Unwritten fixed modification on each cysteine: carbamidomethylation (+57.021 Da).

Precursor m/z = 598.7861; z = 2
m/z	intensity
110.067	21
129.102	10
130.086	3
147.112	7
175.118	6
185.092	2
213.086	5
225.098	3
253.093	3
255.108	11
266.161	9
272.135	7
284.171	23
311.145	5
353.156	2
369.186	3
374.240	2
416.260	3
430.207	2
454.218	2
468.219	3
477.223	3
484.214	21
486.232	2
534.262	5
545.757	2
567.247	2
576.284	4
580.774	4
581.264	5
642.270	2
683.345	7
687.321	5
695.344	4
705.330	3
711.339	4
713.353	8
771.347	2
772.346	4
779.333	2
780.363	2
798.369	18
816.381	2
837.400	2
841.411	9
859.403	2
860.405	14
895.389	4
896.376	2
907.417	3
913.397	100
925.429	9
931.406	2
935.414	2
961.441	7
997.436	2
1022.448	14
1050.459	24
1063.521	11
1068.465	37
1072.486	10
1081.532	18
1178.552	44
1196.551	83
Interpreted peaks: y1 (147.11); y2 (284.17); y4 (486.23); y7 (713.35); y9 (925.43); y10 (1081.53); b2 (272.14); b3 (369.19); b4 (484.21); b7 (711.34); b8 (798.37); b9 (913.40); b10 (1050.46); y1-H2O (129.10); y1-NH3 (130.09); y2-H2O (266.16); y4-H2O (468.22); y7-H2O (695.34); y9-H2O (907.42); y9-H2O++ (454.22); y10-H2O (1063.52); b2-NH3 (255.11); b8-H2O (780.36); b9-H2O (895.39); b9-NH3 (896.38); a7 (683.35); internal PD-CO (185.09); internal PD (213.09); internal DH-CO (225.10); internal DH (253.09)
Interpretation: DRPDGGISDHK [99%]
Formula: C48H77N17O19; Calculated mass: 1195.5582 Da; Explained intensity: 51%; From protein: Malic enzyme NAD-binding domain-containing protein (g.20459, A0A1B6FMQ3); Stretches of unproven order: G5-I7

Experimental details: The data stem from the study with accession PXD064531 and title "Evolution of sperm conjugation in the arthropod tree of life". The sample: organism: Cuerna striata; material: spermatostyles (pooled from several males); extract: SDS-PAGE gel slice, in-gel tryptic digest; fraction: gel slice 3. Proteins were proteolysed with trypsin. MS instrument: Orbitrap Fusion Lumos.